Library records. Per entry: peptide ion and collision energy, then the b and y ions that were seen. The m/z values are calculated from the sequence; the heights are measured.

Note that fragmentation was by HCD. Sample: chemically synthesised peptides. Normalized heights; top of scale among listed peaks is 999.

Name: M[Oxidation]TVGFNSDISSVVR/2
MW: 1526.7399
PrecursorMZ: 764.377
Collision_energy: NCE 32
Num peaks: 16
175.119 90 y1
249.090 420 b2
274.187 40 y2
348.159 150 b3
373.256 30 y3
405.180 60 b4
460.288 50 y4
547.320 190 y5
660.404 230 y6
775.431 130 y7
862.463 270 y8
976.506 460 y9
1123.574 240 y10
1180.596 999 y11
1279.664 320 y12
1380.712 50 y13

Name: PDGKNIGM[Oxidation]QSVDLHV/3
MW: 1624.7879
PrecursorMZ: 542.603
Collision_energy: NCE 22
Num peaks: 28
118.086 25 y1
213.087 190 b2
255.145 152 y2
313.169 25 b6^2
341.680 13 b7^2
368.229 721 y3
398.203 25 b4
399.211 38 y7^2
415.197 126 b8^2
472.729 51 y8^2
479.227 177 b9^2
483.256 89 y4
501.240 89 y9^2
512.246 38 b5
522.743 139 b10^2
572.277 38 b11^2
582.325 139 y5
625.330 76 b6
629.790 999 b12^2
669.357 139 y6
682.352 25 b7
686.332 139 b13^2
707.361 354 y13^2
754.862 25 b14^2
764.875 531 y14^2
797.415 89 y7
829.387 25 b8
1001.472 25 y9

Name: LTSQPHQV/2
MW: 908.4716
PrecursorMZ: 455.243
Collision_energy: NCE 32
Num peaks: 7
215.139 300 b2
246.145 70 y2
383.204 190 y3
480.257 999 y4
608.315 30 y5
695.347 420 y6
796.395 310 y7

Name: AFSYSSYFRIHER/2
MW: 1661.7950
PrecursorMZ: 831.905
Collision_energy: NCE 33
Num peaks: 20
175.119 999 y1
219.113 400 b2
304.162 130 y2
306.145 350 b3
441.220 260 y3
510.772 50 y7^2
554.305 300 y4
597.804 60 y9^2
679.336 140 y10^2
680.328 60 b11^2
722.852 200 y11^2
744.849 40 b12^2
796.386 90 y12^2
1107.569 30 y8
1109.505 170 b9
1194.601 180 y9
1222.589 60 b10
1359.648 150 b11
1444.697 100 y11
1488.691 390 b12